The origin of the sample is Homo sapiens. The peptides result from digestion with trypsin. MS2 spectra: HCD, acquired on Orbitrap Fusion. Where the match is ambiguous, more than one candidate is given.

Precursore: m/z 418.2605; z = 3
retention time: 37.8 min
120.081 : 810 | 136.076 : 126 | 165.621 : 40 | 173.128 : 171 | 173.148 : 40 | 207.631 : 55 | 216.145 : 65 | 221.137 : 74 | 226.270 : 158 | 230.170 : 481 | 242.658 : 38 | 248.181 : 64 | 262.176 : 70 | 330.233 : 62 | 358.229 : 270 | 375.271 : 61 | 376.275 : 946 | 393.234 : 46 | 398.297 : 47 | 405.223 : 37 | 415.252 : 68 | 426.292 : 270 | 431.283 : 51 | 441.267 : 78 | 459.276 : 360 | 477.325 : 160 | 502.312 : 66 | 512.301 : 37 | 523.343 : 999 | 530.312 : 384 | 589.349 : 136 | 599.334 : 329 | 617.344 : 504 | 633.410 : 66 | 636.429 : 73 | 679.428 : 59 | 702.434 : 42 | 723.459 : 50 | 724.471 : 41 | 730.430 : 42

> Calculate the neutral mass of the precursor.
The calculation (m/z − 1.00728) × 3 returns 1251.760 Da.

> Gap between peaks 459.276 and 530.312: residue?
The interval measures 71.036 and matches alanine (A), residue mass 71.037.

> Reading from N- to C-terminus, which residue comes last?
Residue: lysine (K).

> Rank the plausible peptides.
[TMT6plex]-QTASIFK[TMT6plex] - 0.99

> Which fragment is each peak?
120.081 → F immonium
230.170 → tag ion
262.176 → y2++
330.233 → a1
358.229 → b1
376.275 → y1
431.283 → a2
441.267 → b2-H2O
459.276 → b2
512.301 → b3-H2O
523.343 → y2
530.312 → b3
589.349 → a4
599.334 → b4-H2O
617.344 → b4
636.429 → y3
702.434 → a5
723.459 → y4
730.430 → b5